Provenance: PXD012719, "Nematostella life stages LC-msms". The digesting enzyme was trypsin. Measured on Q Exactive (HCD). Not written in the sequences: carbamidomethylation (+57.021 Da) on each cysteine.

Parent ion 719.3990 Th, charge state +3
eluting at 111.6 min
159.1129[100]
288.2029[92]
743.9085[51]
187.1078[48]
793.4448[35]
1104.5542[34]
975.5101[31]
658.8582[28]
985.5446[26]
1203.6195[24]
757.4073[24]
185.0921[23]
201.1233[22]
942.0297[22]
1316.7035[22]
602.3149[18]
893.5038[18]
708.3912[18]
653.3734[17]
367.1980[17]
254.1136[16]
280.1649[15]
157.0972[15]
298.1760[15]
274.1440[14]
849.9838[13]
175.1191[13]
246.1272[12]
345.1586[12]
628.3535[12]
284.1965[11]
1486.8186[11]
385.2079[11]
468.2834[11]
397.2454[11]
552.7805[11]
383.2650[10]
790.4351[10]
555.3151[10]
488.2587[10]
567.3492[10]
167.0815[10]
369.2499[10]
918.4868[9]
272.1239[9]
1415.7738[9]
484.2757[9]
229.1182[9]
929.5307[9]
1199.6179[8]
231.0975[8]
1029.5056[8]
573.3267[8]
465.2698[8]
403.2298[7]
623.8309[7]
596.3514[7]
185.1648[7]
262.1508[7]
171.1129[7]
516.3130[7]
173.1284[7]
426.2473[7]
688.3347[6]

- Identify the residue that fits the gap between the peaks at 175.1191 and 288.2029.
  The two peaks differ by 113.0838; this matches leucine or isoleucine (L/I), residue mass 113.0841.

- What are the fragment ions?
  y_1 +R = 175.12 | y_2 +L = 288.20 | y_3 +D = 403.23 | y_4 +L = 516.31 | y_5 +H = 653.37 | y_6 +H = 790.44 | y_8 +GA = 918.49 | y_9 +G = 975.51 | y_9²⁺ = 488.26 | y_10 +E = 1104.55 | y_10²⁺ = 552.78 | y_11 +V = 1203.62 | y_11²⁺ = 602.31 | y_12 +L = 1316.70 | y_12²⁺ = 658.86 | y_13 +V = 1415.77 | y_13²⁺ = 708.39 | y_14 +A = 1486.82 | y_14²⁺ = 743.91 | y_15²⁺ +V = 793.44 | y_16²⁺ +L = 849.98 | y_17²⁺ +S = 893.50 | y_18²⁺ +P = 942.03 | y_18³⁺ = 628.35 | y_19²⁺ +S = 985.54 | b_2 +SV = 187.11 | a_2 = 159.11 | int(SP-CO) = 157.10 | int(SP-H2O) = 167.08 | int(VA) = 171.11 | int(SL-CO) = 173.13 | int(SP) = 185.09 | int(SL) = 201.12 | int(VE) = 229.12 | int(SPS-H2O) = 254.11 | int(SPS) = 272.12 | int(PSL-H2O) = 280.16 | int(LVA) = 284.20 | int(PSL) = 298.18 | int(LVAV) = 383.27 | int(SPSL) = 385.21 | int(PSLV) = 397.25 | int(PSLVA) = 468.28 | int(PSLVAV) = 567.35

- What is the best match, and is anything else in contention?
  1) SVSPSLVAVLVEGGAHHLDLR (confidence 99%)